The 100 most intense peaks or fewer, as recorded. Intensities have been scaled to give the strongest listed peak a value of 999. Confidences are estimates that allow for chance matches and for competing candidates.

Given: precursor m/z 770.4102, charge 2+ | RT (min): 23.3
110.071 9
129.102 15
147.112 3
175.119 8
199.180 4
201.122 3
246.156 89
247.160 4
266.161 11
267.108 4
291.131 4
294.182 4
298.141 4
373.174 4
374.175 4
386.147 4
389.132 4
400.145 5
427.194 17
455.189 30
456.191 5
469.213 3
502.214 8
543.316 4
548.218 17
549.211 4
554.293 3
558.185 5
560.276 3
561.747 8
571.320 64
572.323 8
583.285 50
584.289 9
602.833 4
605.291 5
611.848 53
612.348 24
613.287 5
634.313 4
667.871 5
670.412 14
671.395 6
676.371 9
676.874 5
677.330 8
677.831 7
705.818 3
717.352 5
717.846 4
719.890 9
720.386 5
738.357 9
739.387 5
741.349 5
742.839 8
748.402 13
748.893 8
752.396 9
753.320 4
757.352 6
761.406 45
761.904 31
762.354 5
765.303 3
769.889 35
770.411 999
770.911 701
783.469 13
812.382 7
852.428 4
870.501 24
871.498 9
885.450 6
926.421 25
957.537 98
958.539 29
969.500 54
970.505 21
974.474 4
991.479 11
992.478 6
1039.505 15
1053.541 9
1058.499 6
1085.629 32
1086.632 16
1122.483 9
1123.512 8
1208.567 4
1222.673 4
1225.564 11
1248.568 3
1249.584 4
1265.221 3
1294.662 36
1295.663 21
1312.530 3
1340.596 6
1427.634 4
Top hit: TSEHKSSLVPLDAR - confident, 99%
Elemental formula: C65H110N20O23 | Theoretical neutral mass: 1538.8053 Da | Share of listed intensity explained: 86% | Cleavages seen: 10 of 13 | Neutral mass: 1538.806 Da | Order taken from the database: L8-V9, P10-D12
Fragment annotation: imm H 110.071 | y1 175.119 | internal-SL 201.122 | y2 246.156 | y2 13C 247.160 | internal-HK 266.161 | internal-EH 267.108 | a4 427.194 | b4 455.189 | b4 13C 456.191 | y10(2+) 543.316 | y5-NH3 554.293 | y5 571.320 | y5 13C 572.323 | b5 583.285 | b5 13C 584.289 | y11(2+) 611.848 | y11(2+) 13C 612.348 | y12(2+) 676.371 | y12(2+) 13C 676.874 | y13(2+) 719.890 | y13(2+) 13C 720.386 | b7 757.352 | prec-H2O(2+) 761.406 | prec-H2O(2+) 13C 761.904 | prec(2+) 770.411 | prec(2+) 13C 770.911 | y7 783.469 | b8-H2O 852.428 | y8 870.501 | y8 13C 871.498 | y9 957.537 | y9 13C 958.539 | b9 969.500 | b9 13C 970.505 | y10 1085.629 | y10 13C 1086.632 | b12 1294.662 | b12 13C 1295.663

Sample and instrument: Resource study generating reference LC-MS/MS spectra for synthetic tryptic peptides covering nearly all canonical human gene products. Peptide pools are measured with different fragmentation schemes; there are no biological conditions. Sample details: run type: standard. Fragmentation method: HCD. Sample: chemically synthesised peptides.